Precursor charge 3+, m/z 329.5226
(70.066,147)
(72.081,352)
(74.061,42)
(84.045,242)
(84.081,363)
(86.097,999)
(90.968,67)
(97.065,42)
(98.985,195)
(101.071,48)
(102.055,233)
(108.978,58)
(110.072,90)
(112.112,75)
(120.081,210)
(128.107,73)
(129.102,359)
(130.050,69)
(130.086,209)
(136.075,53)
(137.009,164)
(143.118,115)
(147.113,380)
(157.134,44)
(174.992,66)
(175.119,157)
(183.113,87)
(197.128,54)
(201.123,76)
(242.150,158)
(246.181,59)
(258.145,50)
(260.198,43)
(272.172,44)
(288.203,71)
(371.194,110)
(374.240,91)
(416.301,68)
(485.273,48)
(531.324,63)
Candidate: LQELEGAVK, probability 99%
PTMs: none; Molecular formula: C43H75N11O15; Theoretical neutral mass: 985.5444 Da; Error: +1.6 ppm; Cleavages seen: 5 of 8; Protein match: Myosin-10 (Myh10, Q61879); Location: 1801-1809; Species: Mus musculus; Precursor neutral mass: 985.546 Da; Order taken from the database: L1-Q2, L4-E5, G6-A7
Assigned peaks:
mz,ion
72.081,Imm-V
74.061,y1^2
84.045,Imm-E-H2O
84.081,Imm-K-NH3
86.097,Imm-L/I
101.071,Imm-Q
102.055,Imm-E
129.102,y1-H2O
130.086,y1-NH3
147.113,y1
242.150,b2
246.181,y2
371.194,b3
374.240,y4
485.273,y5-H2O

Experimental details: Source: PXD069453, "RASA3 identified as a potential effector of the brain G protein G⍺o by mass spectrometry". Origin (species): Mus musculus. The sample: material: whole brain lysate immunoprecipitate; treatment: anti-Gαo IP, GTPγS; dose: 100 µM nucleotide; extract: gel plug in-gel tryptic digest. Peptides were generated by digestion with trypsin. Acquired on Q Exactive Plus.